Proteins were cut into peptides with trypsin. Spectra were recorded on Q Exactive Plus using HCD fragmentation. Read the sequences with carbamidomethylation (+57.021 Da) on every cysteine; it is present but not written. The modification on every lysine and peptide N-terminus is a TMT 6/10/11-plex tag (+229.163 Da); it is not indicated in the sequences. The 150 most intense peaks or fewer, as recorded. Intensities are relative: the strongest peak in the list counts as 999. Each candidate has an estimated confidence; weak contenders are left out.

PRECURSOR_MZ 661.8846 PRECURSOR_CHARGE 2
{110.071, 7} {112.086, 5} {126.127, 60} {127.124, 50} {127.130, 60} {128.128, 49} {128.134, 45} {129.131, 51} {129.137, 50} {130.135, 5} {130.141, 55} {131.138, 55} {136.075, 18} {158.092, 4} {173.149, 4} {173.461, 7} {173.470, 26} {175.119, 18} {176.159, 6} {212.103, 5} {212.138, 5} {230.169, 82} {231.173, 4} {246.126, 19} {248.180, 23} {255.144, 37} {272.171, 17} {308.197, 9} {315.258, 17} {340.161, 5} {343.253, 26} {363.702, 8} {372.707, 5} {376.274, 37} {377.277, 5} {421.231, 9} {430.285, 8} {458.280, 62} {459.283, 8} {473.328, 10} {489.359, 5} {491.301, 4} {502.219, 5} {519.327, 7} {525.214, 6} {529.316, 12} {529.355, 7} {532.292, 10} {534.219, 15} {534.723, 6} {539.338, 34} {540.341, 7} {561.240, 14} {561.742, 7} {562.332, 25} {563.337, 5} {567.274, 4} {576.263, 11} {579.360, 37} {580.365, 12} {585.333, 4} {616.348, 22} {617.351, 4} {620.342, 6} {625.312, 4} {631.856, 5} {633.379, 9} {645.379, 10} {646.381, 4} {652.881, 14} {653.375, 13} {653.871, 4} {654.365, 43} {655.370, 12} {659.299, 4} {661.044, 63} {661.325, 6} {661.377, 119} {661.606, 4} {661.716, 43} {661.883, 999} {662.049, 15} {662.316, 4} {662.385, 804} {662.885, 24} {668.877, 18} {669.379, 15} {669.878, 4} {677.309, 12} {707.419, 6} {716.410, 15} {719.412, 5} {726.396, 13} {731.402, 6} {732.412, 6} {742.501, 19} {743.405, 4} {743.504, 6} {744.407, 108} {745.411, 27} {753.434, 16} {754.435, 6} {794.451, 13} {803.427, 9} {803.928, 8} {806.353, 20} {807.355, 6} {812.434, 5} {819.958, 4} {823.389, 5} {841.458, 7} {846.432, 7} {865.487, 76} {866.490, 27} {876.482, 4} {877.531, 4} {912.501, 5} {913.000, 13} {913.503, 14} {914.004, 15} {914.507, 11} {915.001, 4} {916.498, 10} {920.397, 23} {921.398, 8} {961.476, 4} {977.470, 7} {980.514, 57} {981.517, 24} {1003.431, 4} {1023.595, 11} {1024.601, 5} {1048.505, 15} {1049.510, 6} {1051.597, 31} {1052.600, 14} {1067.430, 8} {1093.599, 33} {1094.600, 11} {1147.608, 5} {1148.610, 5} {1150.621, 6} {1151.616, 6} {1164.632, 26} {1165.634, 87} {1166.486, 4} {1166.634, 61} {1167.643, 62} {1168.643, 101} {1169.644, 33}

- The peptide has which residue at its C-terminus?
  Arginine, i.e. R.

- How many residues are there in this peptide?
  The peptide is 10 residues long.

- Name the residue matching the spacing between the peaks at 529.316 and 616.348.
  Measured gap 87.032 versus residue mass 87.032: a match to serine (S).

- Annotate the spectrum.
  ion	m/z
y1 +R	175.119
y2 +P	272.171
y5 +PPL	579.360
y6 +Q	707.419
y7 +S	794.451
y8 +A	865.487
y9 +N[+0.9840]	980.514
b1 +L	343.253
b2 +N[+0.9840]	458.280
b3 +A	529.316
b4 +S	616.348
b5 +Q	744.407
b6 +P	841.458
b8 +PL	1051.597
y1-NH3	158.092
y2-NH3	255.144
y5-NH3	562.332
b5-H2O	726.396
a1	315.258
a2	430.285
a5	716.410
a8	1023.595
parent-H2O^2+	652.881
parent-NH3^2+	653.375
parent^2+	661.883
internal-PPL	308.197
Imm-R-NH3	112.086
whole tag	230.169
reporter ion	126.127
reporter ion	127.124
reporter ion	127.130
reporter ion	128.128
reporter ion	128.134
reporter ion	129.131
reporter ion	129.137
reporter ion	130.135
reporter ion	130.141
reporter ion	131.138
whole tag M+1	231.173
b2 M+1	459.283
y5-NH3 M+1	563.337
y5 M+1	580.365
b4 M+1	617.351
parent-NH3^2+ M+1	653.871
parent^2+ M+1	662.385
parent^2+ M+2	662.885
b5 M+1	745.411
y8 M+1	866.490
y9 M+1	981.517
a8 M+1	1024.601
b8 M+1	1052.600

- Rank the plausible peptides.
  1. LN[+0.9840]ASQPPLPR (0.99)

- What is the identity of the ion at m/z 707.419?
  At m/z 707.419 the ion is y6, which denotes the last 6 residues (QPPLPR), charge 1+.